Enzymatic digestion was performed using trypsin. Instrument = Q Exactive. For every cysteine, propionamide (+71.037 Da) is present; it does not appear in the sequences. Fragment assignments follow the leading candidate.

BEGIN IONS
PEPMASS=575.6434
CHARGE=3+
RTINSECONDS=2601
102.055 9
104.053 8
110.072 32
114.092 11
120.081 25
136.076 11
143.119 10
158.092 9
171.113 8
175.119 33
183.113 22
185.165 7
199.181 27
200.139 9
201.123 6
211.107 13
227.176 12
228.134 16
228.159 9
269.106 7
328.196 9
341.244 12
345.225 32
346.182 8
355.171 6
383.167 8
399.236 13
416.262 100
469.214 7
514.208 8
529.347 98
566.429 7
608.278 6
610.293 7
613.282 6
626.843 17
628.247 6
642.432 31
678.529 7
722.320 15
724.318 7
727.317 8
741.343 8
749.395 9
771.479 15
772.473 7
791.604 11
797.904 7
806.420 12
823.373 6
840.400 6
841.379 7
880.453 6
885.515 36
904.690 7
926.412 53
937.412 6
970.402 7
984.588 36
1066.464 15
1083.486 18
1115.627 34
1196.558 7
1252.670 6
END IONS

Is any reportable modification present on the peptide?
No, nothing to report.

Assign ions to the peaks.
y1+ = 175.119; y3+ = 345.225; y4+ = 416.262; y5+ = 529.347; y6+ = 642.432; y7+ = 771.479; y8+ = 885.515; y9+ = 984.588; y10+ = 1115.627; y11+ = 1252.670; y11++ = 626.843; y14++ = 749.395; y15++ = 806.420; b2+ = 228.134; b6+ = 610.293; b7+ = 741.343; b8+ = 840.400; b10+ = 1083.486; b11+ = 1196.558; y1-NH3+ = 158.092; y3-NH3+ = 328.196; y4-NH3+ = 399.236; y15-NH3++ = 797.904; b2-NH3+ = 211.107; b7-NH3+ = 724.318; b8-NH3+ = 823.373; b9-NH3+ = 937.412; b9-NH3++ = 469.214; b10-NH3+ = 1066.464; a2+ = 200.139; internal GL-CO = 143.119; internal GL = 171.113; internal LI-CO = 199.181; internal LI = 227.176; internal HM = 269.106; internal GSTH = 383.167; Imm-E = 102.055; Imm-M = 104.053; Imm-H = 110.072

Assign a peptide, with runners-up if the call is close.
{"LNGSTHMVNELIAGLR": 0.99}

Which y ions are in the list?
y1, y3, y4, y5, y6, y7, y8, y9, y10, y11, y14 and y15.

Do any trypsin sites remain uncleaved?
Zero.